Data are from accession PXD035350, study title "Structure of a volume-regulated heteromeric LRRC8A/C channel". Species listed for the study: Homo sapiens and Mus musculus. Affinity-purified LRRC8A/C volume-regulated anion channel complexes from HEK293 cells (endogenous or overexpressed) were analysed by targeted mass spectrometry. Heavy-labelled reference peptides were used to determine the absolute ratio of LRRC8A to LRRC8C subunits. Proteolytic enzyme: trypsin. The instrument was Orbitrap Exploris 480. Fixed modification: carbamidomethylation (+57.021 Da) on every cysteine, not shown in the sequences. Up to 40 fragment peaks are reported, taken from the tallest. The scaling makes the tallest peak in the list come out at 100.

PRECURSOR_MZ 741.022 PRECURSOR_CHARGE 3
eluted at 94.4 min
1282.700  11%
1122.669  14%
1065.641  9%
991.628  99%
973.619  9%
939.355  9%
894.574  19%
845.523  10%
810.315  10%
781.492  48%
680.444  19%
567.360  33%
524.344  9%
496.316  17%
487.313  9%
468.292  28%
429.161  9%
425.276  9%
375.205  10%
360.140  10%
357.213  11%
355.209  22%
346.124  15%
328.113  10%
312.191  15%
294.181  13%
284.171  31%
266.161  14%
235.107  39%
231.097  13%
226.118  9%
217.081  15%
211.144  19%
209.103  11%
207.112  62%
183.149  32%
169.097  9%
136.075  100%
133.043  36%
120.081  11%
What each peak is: C(cam) immonium (133.043) | Y immonium (136.075) | internal-PL-CO (183.149) | a2 (207.112) | internal-AH (209.103) | internal-PL (211.144) | internal-TD (217.081) | internal-ET (231.097) | b2 (235.107) | y2-H2O (266.161) | y2 (284.171) | internal-PLT-H2O (294.181) | internal-PLT (312.191) | internal-TDE-H2O (328.113) | internal-TDE (346.124) | y3 (355.209) | internal-ETE (360.140) | internal-PLTI (425.276) | y4 (468.292) | y9-H2O(2+) (487.313) | y9(2+) (496.316) | internal-PLTIV (524.344) | y5 (567.360) | y6 (680.444) | y7 (781.492) | b7 (810.315) | y8 (894.574) | b8 (939.355) | y9-H2O (973.619) | y9 (991.628) | y10 (1122.669) | y11 (1282.700)
ID: YATDETEECMPLTIVLAHK (0.99)
Modified residues: only the fixed ones
Elemental formula: C96H153N23O33S2
Matched intensity: 91%
Observed mass: 2220.044 Da
Cleavage: one end was not made by the enzyme
Order not fixed by the main ion series: Y1-A2, T3-E7, H18-K19